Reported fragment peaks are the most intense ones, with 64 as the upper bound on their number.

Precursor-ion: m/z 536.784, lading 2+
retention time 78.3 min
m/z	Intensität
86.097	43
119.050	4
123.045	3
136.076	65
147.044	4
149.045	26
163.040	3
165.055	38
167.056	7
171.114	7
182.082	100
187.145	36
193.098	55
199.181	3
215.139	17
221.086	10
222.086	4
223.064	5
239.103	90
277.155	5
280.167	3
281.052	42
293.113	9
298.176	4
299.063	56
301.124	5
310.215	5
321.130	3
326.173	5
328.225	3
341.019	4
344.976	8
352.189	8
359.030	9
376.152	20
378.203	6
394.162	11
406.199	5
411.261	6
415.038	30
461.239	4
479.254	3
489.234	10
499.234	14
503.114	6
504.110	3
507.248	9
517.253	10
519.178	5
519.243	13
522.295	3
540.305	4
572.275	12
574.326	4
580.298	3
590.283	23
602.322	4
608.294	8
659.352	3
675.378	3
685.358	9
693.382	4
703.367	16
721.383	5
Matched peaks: y1 at 182.08, y2 at 239.10, y3 at 352.19, b2 at 215.14, b3 at 378.20, b4 at 507.25, b5 at 608.29, b6 at 721.38, b4-18 at 489.23, b5-18 at 590.28, b6-18 at 703.37, a2 at 187.15, a4 at 479.25, a5 at 580.30, a6 at 693.38, int. IG at 171.11, int. LY at 277.16, int. YE at 293.11, int. TII-18 at 310.22, int. TII at 328.23, int. YET-18 at 376.15, int. YET at 394.16, int. LYE at 406.20, immonium L/I at 86.10, immonium Y at 136.08
Candidate peptides:
1. TLYETIIGY: 0.99
Intensity explained: 54%; Backbone bonds with an ion: 7 of 8; Species: Homo sapiens; Measured neutral mass: 1071.553 Da

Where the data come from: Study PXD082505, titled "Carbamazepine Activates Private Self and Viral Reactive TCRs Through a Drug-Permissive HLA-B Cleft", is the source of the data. The sample derives from Homo sapiens. Sample conditions: strain: 721.221 B-lymphoblastoid cell line (monoallelic HLA); material: cells; genotype: HLA-B*15:02; treatment: no drug; extract: HLA class I-bound peptides (W6/32 immunoprecipitation, acid elution). The peptides were analyzed without enzymatic digestion. Fragmentation was carried out by HCD, with Orbitrap Fusion as the instrument.